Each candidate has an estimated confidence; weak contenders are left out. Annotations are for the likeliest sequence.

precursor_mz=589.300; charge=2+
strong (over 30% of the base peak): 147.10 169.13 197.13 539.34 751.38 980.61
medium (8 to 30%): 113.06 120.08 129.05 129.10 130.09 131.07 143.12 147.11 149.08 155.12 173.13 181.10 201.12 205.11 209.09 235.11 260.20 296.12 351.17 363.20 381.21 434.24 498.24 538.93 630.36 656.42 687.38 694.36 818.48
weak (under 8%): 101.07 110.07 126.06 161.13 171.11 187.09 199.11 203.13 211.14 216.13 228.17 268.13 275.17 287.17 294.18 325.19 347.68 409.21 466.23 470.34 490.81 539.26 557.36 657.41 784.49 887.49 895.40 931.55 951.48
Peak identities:
147.11  y1
351.17  y3
498.24  y4
694.36  y6
347.68  y6^2+
751.38  y7
129.10  y1-18
130.09  y1-17
287.17  y3-64
434.24  y4-64
630.36  y6-64
687.38  y7-64
209.09  b2-18
296.12  b3-18
409.21  b4-18
466.23  b5-18
199.11  a2
120.08  imm(F)
Assignment: EPSLGPVFGM(ox)K (0.99)
Modified residues: oxidation on M10
Calculated monoisotopic mass: 1176.5849 Da
Matched intensity: 29%
Bond coverage: 5 of 10
Observed mass: 1176.585 Da
Order not shown by the fragments: E1-L4, P6-V7, G9-M10

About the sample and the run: Enzymatic digestion was performed using trypsin. The instrument in this experiment was Q Exactive HF; ions were fragmented by HCD.